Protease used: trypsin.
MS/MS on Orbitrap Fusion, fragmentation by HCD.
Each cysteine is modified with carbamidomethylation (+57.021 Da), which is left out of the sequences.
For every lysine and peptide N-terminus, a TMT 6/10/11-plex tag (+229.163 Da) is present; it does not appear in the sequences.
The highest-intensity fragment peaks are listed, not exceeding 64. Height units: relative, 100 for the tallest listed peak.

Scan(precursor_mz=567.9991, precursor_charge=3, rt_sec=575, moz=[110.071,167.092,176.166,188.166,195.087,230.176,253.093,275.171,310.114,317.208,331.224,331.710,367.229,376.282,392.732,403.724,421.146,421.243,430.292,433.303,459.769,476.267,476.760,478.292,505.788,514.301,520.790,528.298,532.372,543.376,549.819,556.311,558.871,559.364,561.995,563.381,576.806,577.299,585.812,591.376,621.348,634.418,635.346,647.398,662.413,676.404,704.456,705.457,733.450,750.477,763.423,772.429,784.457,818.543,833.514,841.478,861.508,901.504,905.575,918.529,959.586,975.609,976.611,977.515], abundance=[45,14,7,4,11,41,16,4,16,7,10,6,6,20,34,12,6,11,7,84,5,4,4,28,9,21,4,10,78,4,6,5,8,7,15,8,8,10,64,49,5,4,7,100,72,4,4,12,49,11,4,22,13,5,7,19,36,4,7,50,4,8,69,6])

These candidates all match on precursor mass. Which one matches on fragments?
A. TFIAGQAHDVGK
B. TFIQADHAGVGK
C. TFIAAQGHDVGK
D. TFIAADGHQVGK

Best fit: C
Ion matches (b and y): 16 for A, 9 for B, 20 for C and 12 for D.

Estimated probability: 0.99
Peak assignments: 647.40 -> y4+, 433.30 -> y2+, 532.37 -> y3+, 662.41 -> b4+, 585.81 -> b9++, 918.53 -> b7+, 591.38 -> b3+, 733.45 -> b5+, 110.07 -> H immonium, 861.51 -> b6+, 392.73 -> y5++, 478.29 -> b2+, 376.28 -> y1+, 841.48 -> y6+, 253.09 -> internal HD, 310.11 -> internal GHD, 562.00 -> parent-H2O+++, 167.09 -> internal GH-CO, 784.46 -> y5+, 705.46 -> a5+, 421.24 -> y6++, 195.09 -> internal GH, 528.30 -> b8++, 331.22 -> b1+, 577.30 -> b9-NH3++, 563.38 -> a3+, 576.81 -> b9-H2O++, 635.35 -> b10++, 833.51 -> a6+, 556.31 -> y9++, 476.27 -> y7-H2O++, 901.50 -> b7-NH3+, 520.79 -> y8++, 634.42 -> a4+, 476.76 -> y7-NH3++